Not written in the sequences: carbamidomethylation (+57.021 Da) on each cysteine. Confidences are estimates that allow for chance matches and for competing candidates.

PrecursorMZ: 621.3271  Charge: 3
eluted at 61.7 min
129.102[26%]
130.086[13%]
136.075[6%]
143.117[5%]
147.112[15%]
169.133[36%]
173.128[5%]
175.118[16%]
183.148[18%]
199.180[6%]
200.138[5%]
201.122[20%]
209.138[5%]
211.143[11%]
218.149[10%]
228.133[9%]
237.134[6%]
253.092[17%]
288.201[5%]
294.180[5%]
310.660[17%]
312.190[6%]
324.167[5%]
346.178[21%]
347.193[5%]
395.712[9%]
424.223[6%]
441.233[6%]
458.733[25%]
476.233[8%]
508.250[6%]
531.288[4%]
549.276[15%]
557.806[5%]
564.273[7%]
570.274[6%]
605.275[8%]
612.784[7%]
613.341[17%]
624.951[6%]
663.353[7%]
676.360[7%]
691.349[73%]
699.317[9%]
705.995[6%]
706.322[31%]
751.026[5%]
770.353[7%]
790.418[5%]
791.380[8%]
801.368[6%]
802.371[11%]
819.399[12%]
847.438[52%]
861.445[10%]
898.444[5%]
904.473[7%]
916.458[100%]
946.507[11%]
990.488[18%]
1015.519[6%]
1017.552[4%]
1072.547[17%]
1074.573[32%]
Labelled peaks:
| m/z | ion |
|---|---|
| 147.112 | y1 +K |
| 218.149 | y2 +A |
| 347.193 | y3 +E |
| 476.233 | y4 +E |
| 605.275 | y5 +E |
| 706.322 | y6 +T |
| 819.399 | y7 +L |
| 916.458 | y8 +P |
| 458.733 | y8++ |
| 1015.519 | y9 +V |
| 1072.547 | y10 +G |
| 237.134 | b2 +HV |
| 324.167 | b3 +S |
| 549.276 | b6 +PAG |
| 310.660 | b7++ +A |
| 691.349 | b8 +A |
| 346.178 | b8++ |
| 790.418 | b9 +V |
| 395.712 | b9++ |
| 847.438 | b10 +G |
| 424.223 | b10++ |
| 946.507 | b11 +V |
| 129.102 | y1-H2O |
| 130.086 | y1-NH3 |
| 200.138 | y2-H2O |
| 201.122 | y2-NH3 |
| 898.444 | y8-H2O |
| 209.138 | a2 |
| 663.353 | a8 |
| 183.148 | internal-PL-CO |
| 211.143 | internal-PL |
| 228.133 | internal-AVG |
| 294.180 | internal-PLT-H2O |
| 312.190 | internal-PLT |
| 441.233 | internal-PLTE |
| 570.274 | internal-PLTEE |
| 699.317 | internal-PLTEEE |
Rank 1: HVSPAGAAVGVPLTEEEAK (very high)
Mods: none
Formula: C81H132N22O28
Theoretical neutral mass: 1860.9581 Da
Intensity explained: 69%
Bonds covered: 15 of 18

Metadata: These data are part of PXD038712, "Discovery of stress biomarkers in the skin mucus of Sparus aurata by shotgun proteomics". Derived from Sparus aurata. Sample conditions: material: skin mucus; treatment: hypoxia. Cleaved with trypsin. Data were collected on Q Exactive.